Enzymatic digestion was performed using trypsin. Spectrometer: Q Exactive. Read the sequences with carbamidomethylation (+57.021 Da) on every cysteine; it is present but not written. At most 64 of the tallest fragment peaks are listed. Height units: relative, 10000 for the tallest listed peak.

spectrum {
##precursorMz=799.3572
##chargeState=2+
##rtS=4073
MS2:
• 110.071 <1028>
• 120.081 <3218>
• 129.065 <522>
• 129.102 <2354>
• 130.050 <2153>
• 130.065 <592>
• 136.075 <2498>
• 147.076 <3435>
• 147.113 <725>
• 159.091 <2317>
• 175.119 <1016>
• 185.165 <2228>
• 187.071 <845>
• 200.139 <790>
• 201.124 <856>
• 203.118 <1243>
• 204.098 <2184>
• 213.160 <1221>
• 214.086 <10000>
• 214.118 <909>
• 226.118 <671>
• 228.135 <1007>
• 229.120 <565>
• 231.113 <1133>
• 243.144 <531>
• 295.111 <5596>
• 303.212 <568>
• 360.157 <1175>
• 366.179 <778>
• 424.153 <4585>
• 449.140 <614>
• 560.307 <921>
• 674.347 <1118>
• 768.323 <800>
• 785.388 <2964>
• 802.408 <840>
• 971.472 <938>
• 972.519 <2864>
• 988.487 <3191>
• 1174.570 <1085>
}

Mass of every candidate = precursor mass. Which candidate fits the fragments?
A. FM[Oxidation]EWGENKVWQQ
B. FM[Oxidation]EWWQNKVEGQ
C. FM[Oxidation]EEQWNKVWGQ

FM[Oxidation]EWWQNKVEGQ, listed as B. b and y ions matched in the spectrum: 6 for A, 9 for B and 5 for C.

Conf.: 0.99
Annotation: 147.076 y1 | 204.098 y2 | 560.307 y5 | 674.347 y6 | 802.408 y7 | 988.487 y8 | 1174.570 y9 | 295.111 b2 | 424.153 b3 | 129.065 y1-H2O | 130.050 y1-NH3 | 187.071 y2-NH3 | 785.388 y7-NH3 | 971.472 y8-NH3 | 231.113 b2-CH4SO | 360.157 b3-CH4SO | 201.124 internal VE-CO | 229.120 internal VE | 243.144 internal NK | 120.081 imm F | 159.091 imm W